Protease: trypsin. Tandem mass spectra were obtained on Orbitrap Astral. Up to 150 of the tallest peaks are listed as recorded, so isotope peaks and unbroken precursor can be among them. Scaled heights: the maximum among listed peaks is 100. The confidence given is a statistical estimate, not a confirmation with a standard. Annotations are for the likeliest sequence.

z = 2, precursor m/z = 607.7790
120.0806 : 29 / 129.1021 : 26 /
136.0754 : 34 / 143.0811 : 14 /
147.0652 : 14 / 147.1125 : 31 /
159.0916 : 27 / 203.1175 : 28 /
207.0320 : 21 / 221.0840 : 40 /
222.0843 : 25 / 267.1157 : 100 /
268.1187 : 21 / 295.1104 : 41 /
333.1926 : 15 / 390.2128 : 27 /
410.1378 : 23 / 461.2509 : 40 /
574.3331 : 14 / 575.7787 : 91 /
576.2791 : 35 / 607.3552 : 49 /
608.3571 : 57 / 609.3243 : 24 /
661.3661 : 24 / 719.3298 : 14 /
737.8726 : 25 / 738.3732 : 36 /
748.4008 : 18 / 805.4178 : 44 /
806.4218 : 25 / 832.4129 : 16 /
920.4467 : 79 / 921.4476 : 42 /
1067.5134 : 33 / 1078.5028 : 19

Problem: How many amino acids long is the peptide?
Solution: It has 11 residues.

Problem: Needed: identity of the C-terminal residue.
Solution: That is lysine (K).

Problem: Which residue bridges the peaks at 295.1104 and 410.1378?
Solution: The difference is 115.0274, which corresponds to aspartate (D), residue mass 115.0269.

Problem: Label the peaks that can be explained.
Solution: y1 +K 147.11 | y2 +W 333.19 | y3 +G 390.21 | y4 +A 461.25 | y5 +I 574.33 | y6 +S 661.37 | y7 +S 748.40 | y8 +G 805.42 | y9 +D 920.45 | y10 +F 1067.51 | b2 +M(+15.99)F 295.11 | b3 +D 410.14 | y1-H2O 129.10 | a2 267.12 | precursor-CH4SO²⁺ 575.78 | imm(F) 120.08 | imm(W) 159.09 | a2 13C 268.12 | precursor-CH4SO²⁺ 13C 576.28 | y8 13C 806.42 | y9 13C 921.45

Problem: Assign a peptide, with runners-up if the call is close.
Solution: M(+15.99)FDGSSIAGWK
Probability: 99%

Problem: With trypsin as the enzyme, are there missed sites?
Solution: The peptide contains none.

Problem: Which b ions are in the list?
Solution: b2 and b3.

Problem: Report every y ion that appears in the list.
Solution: y1, y2, y3, y4, y5, y6, y7, y8, y9 and y10.